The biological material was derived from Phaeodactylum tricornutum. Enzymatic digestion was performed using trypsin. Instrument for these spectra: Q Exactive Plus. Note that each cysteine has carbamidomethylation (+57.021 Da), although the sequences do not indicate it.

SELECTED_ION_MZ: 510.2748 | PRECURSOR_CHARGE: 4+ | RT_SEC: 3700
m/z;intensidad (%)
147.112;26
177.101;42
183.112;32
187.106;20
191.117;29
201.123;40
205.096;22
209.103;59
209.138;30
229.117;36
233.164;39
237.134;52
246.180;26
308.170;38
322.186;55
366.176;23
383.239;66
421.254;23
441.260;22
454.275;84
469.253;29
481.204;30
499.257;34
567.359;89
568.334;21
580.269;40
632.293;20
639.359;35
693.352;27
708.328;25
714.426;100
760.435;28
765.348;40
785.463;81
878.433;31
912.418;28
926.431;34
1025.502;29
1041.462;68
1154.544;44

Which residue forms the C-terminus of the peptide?
Residue: lysine (K).

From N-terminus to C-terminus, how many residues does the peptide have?
18 residues in total.

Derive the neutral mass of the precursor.
Applying (m/z − 1.00728) × 4 yields 2037.070 Da.

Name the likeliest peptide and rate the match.
IDVEHVQGFEVAFLAHVK
How sure: 99%
Next best: none found

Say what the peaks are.
147.112 (y1+); 177.101 (internal GF-CO); 201.123 (a2+); 205.096 (internal GF); 209.103 (internal AH); 209.138 (internal HV-CO); 229.117 (b2+); 237.134 (internal HV); 246.180 (y2+); 308.170 (internal AHV); 322.186 (internal LAH); 366.176 (internal VEH); 383.239 (y3+); 421.254 (internal LAHV); 454.275 (y4+); 469.253 (internal FLAH); 481.204 (internal DVEH); 567.359 (y5+); 693.352 (b6+); 714.426 (y6+); 785.463 (y7+); 878.433 (b8+); 1025.502 (b9+); 1154.544 (b10+)